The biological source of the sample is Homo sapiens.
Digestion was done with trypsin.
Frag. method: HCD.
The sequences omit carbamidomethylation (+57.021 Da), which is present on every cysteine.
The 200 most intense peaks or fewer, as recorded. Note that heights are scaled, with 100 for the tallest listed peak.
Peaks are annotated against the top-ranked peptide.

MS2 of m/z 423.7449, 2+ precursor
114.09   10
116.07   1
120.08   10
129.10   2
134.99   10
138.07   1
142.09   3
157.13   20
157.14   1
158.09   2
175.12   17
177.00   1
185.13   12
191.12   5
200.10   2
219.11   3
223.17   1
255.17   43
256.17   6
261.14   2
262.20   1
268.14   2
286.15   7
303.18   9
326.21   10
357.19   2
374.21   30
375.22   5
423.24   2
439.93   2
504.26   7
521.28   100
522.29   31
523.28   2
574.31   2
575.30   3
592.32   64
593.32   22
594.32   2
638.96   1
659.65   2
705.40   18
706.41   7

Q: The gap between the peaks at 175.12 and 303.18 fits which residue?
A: The gap amounts to 128.06; the matching residue is glutamine (Q) at residue mass 128.06.

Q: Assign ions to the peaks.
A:
* 175.12 = y1+
* 303.18 = y2+
* 374.21 = y3+
* 521.28 = y4+
* 261.14 = y4++
* 592.32 = y5+
* 705.40 = y6+
* 142.09 = b1+
* 255.17 = b2+
* 326.21 = b3+
* 158.09 = y1-NH3+
* 286.15 = y2-NH3+
* 357.19 = y3-NH3+
* 504.26 = y4-NH3+
* 575.30 = y5-NH3+
* 114.09 = a1+
* 157.13 = internal LA-CO
* 185.13 = internal LA
* 191.12 = internal AF-CO
* 200.10 = internal AQ
* 219.11 = internal AF
* 120.08 = imm(F)
* 256.17 = b2+ M+1
* 375.22 = y3+ M+1
* 522.29 = y4+ M+1
* 593.32 = y5+ M+1
* 594.32 = y5+ M+2
* 706.41 = y6+ M+1

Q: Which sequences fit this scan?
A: [+42.0106]-VLAFAQR
Estimated confidence: 99%
Could also be: n/a

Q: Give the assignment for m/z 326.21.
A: Peak at m/z 326.21, assigned b3+: the first 3 residues (VLA), charge 1+.

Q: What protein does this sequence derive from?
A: Forkhead box protein R2 (FOXR2, Q6PJQ5), residues 286 to 292.

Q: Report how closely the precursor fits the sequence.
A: The deviation from the calculated m/z of 423.7452 is -0.8 ppm.